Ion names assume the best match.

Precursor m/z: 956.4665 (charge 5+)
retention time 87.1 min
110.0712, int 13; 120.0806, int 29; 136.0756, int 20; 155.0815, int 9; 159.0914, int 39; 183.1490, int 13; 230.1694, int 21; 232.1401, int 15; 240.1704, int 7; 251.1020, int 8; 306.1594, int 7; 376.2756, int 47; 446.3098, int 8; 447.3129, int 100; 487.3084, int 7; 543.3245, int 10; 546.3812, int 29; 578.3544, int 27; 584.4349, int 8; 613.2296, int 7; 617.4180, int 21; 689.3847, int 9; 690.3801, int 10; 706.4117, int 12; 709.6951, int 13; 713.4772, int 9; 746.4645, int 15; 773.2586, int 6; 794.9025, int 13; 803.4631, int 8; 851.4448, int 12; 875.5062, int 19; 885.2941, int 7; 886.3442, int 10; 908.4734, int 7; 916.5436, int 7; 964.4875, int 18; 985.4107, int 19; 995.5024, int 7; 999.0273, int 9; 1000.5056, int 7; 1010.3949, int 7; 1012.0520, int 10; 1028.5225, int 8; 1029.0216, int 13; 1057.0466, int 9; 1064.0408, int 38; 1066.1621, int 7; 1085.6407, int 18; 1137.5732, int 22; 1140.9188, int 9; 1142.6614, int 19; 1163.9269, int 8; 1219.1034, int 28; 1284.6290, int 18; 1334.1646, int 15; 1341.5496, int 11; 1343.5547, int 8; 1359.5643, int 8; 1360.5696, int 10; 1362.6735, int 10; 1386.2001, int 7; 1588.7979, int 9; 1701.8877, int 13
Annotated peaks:
447.3129  y2
376.2756  y1
159.0914  imm W
120.0806  imm F
578.3544  y3
230.1694  whole tag
136.0756  imm Y
110.0712  imm H
706.4117  y4
1341.5496  b11-18
1360.5696  b11+i
1012.0520  y14^2
689.3847  y4-17
713.4772  internal-LLK(+229.16)E
251.1020  a2
584.4349  internal-LLK(+229.16)
1359.5643  b11
995.5024  y7
613.2296  internal-PPC(+57.02)EE
908.4734  y6
1010.3949  b8
773.2586  internal-PPC(+57.02)EEC(+57.02)
Call: DYWTYHGSFTTPPC(+57.02)EEC(+57.02)IVWLLLK(+229.16)EPMTVSSDQMAK(+229.16)
Est. probability: 90%
Calculated mass: 4777.2982 Da; Precursor error: -0.4 ppm; Cleavages seen: 9 of 35; Protein match: Carbonic anhydrase 3 (Ca3, P16015); Location: 189-224; Organism: Mus musculus

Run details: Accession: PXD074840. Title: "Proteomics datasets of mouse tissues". Species of origin: Mus musculus. Tissue-resolved proteome and N-glycoproteome atlas of adult male and female C57BL/6N mice across many tissues. Each tissue was analysed as a TMT 11-plex set of five males and five females plus a pooled reference. The sample: strain: C57BL/6N; sex: male and female mixed in TMT set. Digestion of the proteins employed trypsin. Tandem mass spectra were obtained on Orbitrap Exploris 240 by means of HCD fragmentation.